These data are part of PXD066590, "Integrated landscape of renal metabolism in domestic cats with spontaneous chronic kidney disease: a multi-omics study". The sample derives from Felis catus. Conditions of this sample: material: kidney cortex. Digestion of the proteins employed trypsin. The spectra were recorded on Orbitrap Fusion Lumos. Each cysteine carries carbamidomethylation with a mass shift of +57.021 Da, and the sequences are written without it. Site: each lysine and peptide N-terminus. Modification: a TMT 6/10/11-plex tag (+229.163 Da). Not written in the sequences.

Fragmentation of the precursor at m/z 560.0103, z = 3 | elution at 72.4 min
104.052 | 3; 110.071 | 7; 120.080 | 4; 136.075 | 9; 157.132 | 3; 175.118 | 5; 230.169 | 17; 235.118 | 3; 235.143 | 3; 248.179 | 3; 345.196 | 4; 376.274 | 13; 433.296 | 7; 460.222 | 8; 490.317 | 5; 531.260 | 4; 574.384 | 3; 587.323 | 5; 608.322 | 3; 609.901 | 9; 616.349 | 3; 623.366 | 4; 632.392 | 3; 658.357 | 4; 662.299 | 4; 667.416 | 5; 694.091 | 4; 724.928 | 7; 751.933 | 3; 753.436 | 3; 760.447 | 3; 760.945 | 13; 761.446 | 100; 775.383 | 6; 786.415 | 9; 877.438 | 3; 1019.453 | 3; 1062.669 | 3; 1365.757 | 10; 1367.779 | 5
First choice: DDAMLLKGK
Posterior probability: 0.99
Modifications: only the fixed ones
Formula: C66[13C]12H135N14[15N]3O20S
Monoisotopic mass: 1677.0104 Da
Precursor error: -0.8 ppm
Matched intensity: 28%
Bond coverage: 7 of 8
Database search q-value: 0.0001
Protein: 60 kDa heat shock protein, mitochondrial (A0ABI7YC12)
What each peak is:
* 230.17 = whole tag
* 376.27 = y(1)
* 609.90 = y(7) 2+
* 460.22 = b(2)
* 433.30 = y(2)
* 775.38 = b(5)
* 667.42 = y(8) 2+
* 345.20 = b(1)
* 662.30 = b(4)
* 531.26 = b(3)
* 623.37 = b(7) 2+
* 104.05 = immonium M
* 574.38 = y(6) 2+